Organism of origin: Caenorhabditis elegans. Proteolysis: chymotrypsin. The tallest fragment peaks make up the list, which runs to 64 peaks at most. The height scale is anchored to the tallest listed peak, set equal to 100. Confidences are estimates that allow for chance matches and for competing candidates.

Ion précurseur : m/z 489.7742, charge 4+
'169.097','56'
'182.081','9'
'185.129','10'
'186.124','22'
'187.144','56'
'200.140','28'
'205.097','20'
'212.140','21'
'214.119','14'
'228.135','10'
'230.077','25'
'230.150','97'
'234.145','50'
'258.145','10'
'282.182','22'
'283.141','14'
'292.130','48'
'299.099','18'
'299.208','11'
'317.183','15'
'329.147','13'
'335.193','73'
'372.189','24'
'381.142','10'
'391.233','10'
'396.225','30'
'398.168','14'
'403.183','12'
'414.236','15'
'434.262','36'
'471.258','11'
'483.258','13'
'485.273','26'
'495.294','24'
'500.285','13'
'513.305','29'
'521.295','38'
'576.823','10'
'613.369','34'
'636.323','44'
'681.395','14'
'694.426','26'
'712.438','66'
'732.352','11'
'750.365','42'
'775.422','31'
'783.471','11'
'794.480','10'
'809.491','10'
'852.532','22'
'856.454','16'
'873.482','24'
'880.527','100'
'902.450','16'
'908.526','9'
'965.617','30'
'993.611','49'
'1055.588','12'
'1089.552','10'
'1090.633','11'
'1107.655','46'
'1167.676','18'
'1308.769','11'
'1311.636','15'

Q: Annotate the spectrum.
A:
y2	234.145
y3	335.193
y4	434.262
y5	521.295
y6	636.323
y7	750.365
b2	200.140
b4	372.189
b5	485.273
b6	613.369
b7	712.438
b8	809.491
b9	880.527
b10	993.611
b11	1107.655
y3-H2O	317.183
y7-H2O	732.352
b7-H2O	694.426
b11-NH3	1090.633
a9	852.532
a10	965.617
int PA	169.097
int AI	185.129
int KG	186.124
int TK-H2O	212.140
int NV	214.119
int IN	228.135
int ND	230.077
int TK	230.150
int PAI	282.182
int VND	329.147
int PAIN	396.225
int DSVT	403.183
int KGDL	414.236
int PAINV	495.294

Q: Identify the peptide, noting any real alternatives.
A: AKGDLKVPAINVNDSVTKS
Probability: 99%
Alternatives: -

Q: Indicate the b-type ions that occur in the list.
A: b2, b4, b5, b6, b7, b8, b9, b10 and b11.

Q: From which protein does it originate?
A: Adenosylhomocysteinase (ahcy-1, P27604), residues 171 to 189.